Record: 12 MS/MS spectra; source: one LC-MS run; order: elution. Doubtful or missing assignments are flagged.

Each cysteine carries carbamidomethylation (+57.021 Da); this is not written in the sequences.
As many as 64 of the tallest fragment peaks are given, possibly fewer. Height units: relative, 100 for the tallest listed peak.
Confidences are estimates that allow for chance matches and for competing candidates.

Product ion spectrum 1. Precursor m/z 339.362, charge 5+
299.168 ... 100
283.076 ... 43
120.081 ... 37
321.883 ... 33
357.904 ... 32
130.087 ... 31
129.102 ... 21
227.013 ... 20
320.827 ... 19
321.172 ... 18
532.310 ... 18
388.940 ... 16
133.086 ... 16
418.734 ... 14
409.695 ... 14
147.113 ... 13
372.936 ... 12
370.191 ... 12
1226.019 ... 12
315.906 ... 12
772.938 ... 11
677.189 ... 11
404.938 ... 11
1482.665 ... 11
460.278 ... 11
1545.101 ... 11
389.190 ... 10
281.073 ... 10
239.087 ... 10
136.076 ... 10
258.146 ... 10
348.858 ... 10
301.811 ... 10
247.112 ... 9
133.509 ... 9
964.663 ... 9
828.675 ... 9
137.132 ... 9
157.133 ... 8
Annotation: no assignments
Call: unidentified

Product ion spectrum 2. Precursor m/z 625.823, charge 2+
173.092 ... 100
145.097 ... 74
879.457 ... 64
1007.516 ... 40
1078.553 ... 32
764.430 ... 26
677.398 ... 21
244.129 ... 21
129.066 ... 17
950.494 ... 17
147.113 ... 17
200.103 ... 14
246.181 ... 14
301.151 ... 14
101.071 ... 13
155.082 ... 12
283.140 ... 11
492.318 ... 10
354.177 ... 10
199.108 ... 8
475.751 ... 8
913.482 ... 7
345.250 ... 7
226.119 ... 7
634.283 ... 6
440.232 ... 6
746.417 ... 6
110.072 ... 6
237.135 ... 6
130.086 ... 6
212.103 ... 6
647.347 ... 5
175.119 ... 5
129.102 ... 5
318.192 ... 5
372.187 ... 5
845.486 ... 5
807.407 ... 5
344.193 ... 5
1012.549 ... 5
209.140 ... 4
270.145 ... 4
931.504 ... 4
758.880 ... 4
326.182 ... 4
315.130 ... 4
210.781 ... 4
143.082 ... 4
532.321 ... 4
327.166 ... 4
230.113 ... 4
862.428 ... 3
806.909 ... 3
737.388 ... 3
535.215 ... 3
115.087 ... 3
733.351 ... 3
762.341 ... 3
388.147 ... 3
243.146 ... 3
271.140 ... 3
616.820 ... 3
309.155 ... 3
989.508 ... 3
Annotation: no assignments
Call: not identified

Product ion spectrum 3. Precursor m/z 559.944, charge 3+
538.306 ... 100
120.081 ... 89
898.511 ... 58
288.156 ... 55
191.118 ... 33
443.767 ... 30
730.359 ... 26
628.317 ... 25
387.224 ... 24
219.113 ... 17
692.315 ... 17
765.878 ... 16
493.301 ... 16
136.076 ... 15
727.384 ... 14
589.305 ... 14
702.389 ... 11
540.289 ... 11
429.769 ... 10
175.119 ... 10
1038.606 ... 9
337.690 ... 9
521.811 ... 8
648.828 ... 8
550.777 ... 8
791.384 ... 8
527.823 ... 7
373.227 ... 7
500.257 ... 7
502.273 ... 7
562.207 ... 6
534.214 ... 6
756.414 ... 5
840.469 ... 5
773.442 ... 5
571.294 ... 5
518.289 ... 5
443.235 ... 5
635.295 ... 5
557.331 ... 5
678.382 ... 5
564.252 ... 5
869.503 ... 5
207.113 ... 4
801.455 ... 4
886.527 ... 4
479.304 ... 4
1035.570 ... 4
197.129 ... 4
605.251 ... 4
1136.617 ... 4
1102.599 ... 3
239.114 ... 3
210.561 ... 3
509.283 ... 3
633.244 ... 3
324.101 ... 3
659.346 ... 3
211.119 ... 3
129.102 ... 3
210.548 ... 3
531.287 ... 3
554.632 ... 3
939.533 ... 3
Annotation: no assignments
Call: unknown

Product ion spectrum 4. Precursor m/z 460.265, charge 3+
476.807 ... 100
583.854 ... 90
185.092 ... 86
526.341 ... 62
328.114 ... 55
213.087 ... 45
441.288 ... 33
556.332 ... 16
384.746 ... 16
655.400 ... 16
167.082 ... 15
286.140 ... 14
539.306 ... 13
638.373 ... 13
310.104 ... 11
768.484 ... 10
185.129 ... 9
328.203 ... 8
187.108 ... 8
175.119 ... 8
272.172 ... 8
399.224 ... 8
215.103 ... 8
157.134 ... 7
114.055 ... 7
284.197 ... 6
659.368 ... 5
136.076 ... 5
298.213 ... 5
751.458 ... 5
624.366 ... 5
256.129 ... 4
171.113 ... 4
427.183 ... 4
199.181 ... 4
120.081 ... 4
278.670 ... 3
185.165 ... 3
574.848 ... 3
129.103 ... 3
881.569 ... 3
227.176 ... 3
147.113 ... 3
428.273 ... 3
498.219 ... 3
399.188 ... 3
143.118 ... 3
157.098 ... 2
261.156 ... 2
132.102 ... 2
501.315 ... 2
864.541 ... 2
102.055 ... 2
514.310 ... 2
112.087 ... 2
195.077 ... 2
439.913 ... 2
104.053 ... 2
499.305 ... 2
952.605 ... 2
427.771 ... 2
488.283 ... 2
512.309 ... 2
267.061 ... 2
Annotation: no assignments
Call: no confident match

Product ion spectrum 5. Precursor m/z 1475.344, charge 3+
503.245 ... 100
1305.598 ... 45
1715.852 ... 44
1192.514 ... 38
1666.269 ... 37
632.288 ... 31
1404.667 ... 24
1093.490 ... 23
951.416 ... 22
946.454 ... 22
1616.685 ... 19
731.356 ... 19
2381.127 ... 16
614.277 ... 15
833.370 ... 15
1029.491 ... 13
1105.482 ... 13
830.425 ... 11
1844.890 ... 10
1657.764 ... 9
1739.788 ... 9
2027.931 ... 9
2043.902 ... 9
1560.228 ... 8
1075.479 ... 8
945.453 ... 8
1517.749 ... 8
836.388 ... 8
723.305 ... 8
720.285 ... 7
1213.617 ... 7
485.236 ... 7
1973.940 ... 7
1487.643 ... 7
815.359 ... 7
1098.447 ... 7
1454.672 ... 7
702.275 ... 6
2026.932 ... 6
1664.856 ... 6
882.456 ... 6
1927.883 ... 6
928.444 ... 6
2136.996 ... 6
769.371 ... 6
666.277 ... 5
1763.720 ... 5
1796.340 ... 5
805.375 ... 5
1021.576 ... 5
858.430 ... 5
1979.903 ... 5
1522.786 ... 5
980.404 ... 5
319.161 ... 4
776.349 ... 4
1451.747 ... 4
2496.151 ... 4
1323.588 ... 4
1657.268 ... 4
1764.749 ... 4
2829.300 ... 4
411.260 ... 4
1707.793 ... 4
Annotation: [(319.161, "y3"), (411.260, "int PTLV"), (485.236, "y5-18"), (503.245, "y5"), (614.277, "y6-18"), (632.288, "y6"), (666.277, "int PFYEE"), (702.275, "b7-18"), (720.285, "b7"), (731.356, "y7"), (769.371, "b8-64"), (805.375, "a8"), (815.359, "b8-18"), (830.425, "y8"), (833.370, "b8"), (858.430, "y16^2"), (882.456, "b9-64"), (928.444, "b9-18"), (945.453, "y9"), (946.454, "b9"), (1029.491, "b10-64"), (1075.479, "b10-18"), (1093.490, "b10"), (1105.482, "y10"), (1192.514, "y11"), (1305.598, "y12"), (1404.667, "y13"), (1517.749, "y14"), (1657.268, "y30-18^2"), (1657.764, "y30-17^2"), (1666.269, "y30^2"), (1707.793, "y31-64^2"), (1715.852, "y16"), (1739.788, "y31^2"), (1796.340, "y32^2"), (1844.890, "y17"), (1973.940, "y18"), (1979.903, "b19-64"), (2043.902, "b19"), (2136.996, "y19"), (2381.127, "y21"), (2496.151, "y22")]
Call: GIEASDM[Oxidation]LLM[Oxidation]PDSNTAHIDPFYEEPTLVLSCDVVEPSDGK
P(correct): 0.99
Theoretical neutral mass: 4423.0070 Da | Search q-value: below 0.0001

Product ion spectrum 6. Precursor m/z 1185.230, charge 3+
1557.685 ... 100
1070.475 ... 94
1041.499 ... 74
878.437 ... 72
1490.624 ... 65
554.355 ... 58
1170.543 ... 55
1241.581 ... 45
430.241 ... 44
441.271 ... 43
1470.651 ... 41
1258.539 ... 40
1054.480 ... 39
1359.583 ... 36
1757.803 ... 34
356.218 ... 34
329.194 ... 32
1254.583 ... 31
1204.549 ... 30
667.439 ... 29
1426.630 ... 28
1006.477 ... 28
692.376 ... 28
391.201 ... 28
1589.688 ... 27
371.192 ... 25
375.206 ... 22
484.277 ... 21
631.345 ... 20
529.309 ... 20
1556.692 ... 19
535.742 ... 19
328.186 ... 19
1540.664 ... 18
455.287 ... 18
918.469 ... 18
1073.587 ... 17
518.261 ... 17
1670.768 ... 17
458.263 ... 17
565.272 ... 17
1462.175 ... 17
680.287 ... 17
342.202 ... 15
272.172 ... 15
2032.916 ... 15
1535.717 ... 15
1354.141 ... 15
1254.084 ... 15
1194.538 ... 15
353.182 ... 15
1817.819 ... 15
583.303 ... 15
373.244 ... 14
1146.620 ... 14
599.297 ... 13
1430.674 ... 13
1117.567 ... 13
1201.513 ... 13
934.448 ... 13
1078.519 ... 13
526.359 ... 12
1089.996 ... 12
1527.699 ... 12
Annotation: [(353.182, "int ELQ-18"), (356.218, "b3"), (371.192, "int ELQ"), (375.206, "y3"), (484.277, "b4"), (518.261, "int ELQF"), (535.742, "y10^2"), (583.303, "y5"), (631.345, "b5"), (934.448, "b8"), (1006.477, "y10-64"), (1070.475, "y10"), (1089.996, "y21^2"), (1194.538, "y12-64"), (1201.513, "y11"), (1204.549, "y23^2"), (1254.084, "y24^2"), (1254.583, "y24^2+i"), (1258.539, "y12"), (1354.141, "y26^2"), (1359.583, "y13"), (1426.630, "y14-64"), (1462.175, "y28^2"), (1490.624, "y14"), (1535.717, "y29^2"), (1589.688, "y15")]
Call: IELQFSESLVTQFSGANLVMTGMPGM[Oxidation]ADHAPMK
P(correct): 0.50
Next best: IELQFSESLVTQFSGANLVMTGMPGMADHAPM[Oxidation]K [0.45]
The peaks do not settle the modification site.

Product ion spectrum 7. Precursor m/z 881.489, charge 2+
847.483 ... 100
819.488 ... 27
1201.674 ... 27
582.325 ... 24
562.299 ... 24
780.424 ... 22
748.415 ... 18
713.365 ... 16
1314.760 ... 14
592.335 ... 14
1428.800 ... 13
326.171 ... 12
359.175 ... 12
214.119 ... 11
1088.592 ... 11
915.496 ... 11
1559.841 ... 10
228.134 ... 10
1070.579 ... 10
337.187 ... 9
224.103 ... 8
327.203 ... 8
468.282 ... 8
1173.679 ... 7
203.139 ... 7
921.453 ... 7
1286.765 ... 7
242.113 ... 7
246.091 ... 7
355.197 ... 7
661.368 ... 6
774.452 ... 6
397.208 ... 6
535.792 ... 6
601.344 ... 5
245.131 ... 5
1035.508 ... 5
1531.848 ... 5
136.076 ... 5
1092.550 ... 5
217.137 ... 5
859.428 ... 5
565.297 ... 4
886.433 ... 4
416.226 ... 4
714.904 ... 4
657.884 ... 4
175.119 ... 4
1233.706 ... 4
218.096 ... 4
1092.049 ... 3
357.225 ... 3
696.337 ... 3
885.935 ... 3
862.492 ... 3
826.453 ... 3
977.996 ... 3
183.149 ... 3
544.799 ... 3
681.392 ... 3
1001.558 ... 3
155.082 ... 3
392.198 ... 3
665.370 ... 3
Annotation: no assignments
Call: no confident match

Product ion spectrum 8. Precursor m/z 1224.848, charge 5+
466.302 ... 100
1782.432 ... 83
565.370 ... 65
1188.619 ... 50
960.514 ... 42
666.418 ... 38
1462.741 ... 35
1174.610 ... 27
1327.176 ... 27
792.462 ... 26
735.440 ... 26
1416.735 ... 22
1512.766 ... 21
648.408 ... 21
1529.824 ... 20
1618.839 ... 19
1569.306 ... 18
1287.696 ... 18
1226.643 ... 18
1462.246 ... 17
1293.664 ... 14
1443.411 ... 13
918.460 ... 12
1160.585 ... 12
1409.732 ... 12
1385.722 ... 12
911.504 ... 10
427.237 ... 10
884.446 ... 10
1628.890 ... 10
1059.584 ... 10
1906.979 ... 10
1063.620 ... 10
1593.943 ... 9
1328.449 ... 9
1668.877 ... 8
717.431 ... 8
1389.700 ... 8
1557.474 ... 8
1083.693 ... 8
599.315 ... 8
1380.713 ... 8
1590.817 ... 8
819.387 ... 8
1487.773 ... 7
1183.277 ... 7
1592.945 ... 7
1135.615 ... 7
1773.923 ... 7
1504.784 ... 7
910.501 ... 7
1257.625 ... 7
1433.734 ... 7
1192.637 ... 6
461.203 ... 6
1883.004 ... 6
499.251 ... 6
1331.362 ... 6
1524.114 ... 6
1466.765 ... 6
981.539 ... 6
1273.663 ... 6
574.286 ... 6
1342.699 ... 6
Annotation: no assignments
Call: unknown

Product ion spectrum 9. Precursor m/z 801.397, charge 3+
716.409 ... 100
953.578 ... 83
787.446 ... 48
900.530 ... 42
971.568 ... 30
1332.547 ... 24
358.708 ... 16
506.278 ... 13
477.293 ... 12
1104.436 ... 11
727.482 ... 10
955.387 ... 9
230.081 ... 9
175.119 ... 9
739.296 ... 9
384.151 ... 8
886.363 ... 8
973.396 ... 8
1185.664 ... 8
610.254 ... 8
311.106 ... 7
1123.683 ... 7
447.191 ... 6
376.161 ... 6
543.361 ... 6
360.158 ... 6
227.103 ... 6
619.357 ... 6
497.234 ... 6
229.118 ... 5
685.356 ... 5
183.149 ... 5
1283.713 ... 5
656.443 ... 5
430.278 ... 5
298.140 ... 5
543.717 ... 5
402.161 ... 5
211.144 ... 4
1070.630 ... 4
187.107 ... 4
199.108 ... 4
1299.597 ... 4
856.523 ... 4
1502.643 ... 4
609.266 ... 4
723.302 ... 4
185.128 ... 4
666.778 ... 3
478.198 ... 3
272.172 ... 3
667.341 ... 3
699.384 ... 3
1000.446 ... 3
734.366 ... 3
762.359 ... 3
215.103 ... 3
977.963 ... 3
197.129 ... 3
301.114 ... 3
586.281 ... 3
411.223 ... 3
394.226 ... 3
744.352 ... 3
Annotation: no assignments
Call: no reliable match
Some peaks fit a peptide that may have been co-isolated: DGQTIAVGGFGLCGIPEALIAALR, 3+, precursor 800.43. Ions: y1 175.119, b3 301.114, b4 402.161, y4 430.278, y5 543.361, b6 586.281, y6 656.443, b7 685.356, y7 727.482, y8 856.523, y9 953.578, y11 1123.683, y12 1283.713

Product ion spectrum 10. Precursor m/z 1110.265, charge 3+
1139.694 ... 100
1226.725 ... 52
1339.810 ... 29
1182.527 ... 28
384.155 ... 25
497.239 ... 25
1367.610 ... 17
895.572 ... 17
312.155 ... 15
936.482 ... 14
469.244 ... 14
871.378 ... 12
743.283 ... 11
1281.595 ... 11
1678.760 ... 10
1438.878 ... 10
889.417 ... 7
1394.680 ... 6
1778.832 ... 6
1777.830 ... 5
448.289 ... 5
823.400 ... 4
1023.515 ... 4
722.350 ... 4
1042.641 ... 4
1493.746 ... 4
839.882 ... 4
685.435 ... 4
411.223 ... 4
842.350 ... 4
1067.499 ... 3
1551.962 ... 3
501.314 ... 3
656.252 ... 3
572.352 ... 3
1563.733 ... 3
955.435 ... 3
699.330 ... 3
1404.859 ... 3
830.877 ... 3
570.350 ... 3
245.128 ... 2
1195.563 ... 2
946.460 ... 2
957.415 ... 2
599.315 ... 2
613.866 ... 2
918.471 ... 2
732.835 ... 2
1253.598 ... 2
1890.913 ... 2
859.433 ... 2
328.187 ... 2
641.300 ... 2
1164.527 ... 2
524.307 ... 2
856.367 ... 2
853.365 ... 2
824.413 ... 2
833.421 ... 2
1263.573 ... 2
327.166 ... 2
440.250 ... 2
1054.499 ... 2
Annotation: no assignments
Call: no confident match

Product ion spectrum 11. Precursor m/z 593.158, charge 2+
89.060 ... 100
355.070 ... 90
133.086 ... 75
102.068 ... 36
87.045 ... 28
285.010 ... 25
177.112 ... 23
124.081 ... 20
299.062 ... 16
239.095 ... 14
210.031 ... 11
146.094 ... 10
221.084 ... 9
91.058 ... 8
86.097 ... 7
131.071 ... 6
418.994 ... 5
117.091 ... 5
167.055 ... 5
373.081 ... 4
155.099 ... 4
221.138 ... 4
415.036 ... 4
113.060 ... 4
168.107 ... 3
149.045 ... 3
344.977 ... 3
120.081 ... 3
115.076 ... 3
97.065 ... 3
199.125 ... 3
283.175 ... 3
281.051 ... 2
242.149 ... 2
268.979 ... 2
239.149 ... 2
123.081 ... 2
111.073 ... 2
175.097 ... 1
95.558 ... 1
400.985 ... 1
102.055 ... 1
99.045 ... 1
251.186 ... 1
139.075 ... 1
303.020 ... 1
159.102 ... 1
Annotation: no assignments
Call: unidentified

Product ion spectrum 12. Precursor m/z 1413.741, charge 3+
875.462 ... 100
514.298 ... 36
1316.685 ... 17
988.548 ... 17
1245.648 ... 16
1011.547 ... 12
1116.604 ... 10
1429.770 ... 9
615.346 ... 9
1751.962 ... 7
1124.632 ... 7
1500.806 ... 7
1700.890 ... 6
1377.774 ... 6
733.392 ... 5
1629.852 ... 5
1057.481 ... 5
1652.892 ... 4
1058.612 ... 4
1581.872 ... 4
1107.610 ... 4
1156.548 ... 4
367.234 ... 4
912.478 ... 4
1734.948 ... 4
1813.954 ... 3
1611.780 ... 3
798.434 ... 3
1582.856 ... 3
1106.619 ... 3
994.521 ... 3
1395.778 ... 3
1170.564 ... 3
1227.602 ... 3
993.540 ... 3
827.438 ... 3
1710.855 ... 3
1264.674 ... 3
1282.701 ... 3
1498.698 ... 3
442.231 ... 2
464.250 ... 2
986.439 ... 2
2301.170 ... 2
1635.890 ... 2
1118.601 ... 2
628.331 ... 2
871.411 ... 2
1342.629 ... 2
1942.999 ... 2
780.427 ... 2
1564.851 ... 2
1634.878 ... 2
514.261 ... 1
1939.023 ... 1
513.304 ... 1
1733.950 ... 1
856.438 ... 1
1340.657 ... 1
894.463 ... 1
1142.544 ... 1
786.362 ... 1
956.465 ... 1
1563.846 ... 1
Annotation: no assignments
Call: unknown

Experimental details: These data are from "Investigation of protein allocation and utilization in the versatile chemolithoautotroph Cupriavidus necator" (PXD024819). The sample comes from Cupriavidus necator H16. Recorded for this sample: strain: H16 (DSM 428); genome: GCA_000009285.2; material: whole cells; setting: chemostat steady state; medium: minimal medium, ammonium limitation (fructose carbon source); dilution rate: 0.20 per hour. Protease: trypsin. Spectra from Q Exactive HF, fragmentation method HCD.